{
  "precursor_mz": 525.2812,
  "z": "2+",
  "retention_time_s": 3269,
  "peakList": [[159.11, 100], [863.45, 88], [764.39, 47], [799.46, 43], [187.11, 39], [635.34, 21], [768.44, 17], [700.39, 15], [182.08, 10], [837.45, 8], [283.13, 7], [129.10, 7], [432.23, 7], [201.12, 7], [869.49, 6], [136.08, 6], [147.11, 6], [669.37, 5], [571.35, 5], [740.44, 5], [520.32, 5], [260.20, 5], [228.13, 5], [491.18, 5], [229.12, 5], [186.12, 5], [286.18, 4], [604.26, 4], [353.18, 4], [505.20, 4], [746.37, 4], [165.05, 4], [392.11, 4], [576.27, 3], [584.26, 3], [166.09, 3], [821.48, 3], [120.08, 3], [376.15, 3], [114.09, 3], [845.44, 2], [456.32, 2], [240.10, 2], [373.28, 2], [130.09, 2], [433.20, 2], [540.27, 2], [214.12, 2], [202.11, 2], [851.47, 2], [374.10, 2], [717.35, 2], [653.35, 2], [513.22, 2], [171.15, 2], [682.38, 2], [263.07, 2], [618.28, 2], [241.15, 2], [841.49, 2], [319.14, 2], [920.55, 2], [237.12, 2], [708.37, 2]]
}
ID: SVVEDM[+15.9949]ILK, 99%
Mass error: +0.4 ppm; Explained intensity: 76%; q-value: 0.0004; Protein match: YEATS domain-containing protein 2 (YEATS2, Q9ULM3); Position in protein: 1354-1362; Residues the ladder does not order: S1-V2
Ions assigned: y1-18 at 129.10, y1-17 at 130.09, y1 at 147.11, a2 at 159.11, b2 at 187.11, int(VE-28) at 201.12, int(VE) at 229.12, y2 at 260.20, int(DM[+15.9949]) at 263.07, b3 at 286.18, y3 at 373.28, int(EDM[+15.9949]-18) at 374.10, int(DM[+15.9949]I) at 376.15, int(EDM[+15.9949]) at 392.11, y7(2+) at 432.23, y4-64 at 456.32, int(VEDM[+15.9949]) at 491.18, int(EDM[+15.9949]I) at 505.20, y4 at 520.32, y5-64 at 571.35, y5 at 635.34, y6-64 at 700.39, y6-18 at 746.37, y6 at 764.39, y7-64 at 799.46, y7-18 at 845.44, y7 at 863.45
Probably co-isolated: NVIRDAVTY, charge 2, m/z 525.78; its peaks: y1 at 182.08, b2 at 214.12, y2 at 283.13, b6 at 669.37, b7 at 768.44, y7 at 837.45, b8 at 869.49

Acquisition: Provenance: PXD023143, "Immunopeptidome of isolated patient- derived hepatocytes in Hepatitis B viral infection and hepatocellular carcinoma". Taxonomy: Homo sapiens. Conditions of this sample: extract: HLA-I bound peptides (immunoprecipitation). No protease was added before measurement. The peptide ions were fragmented by HCD; the mass spectrometer was Orbitrap Fusion Lumos.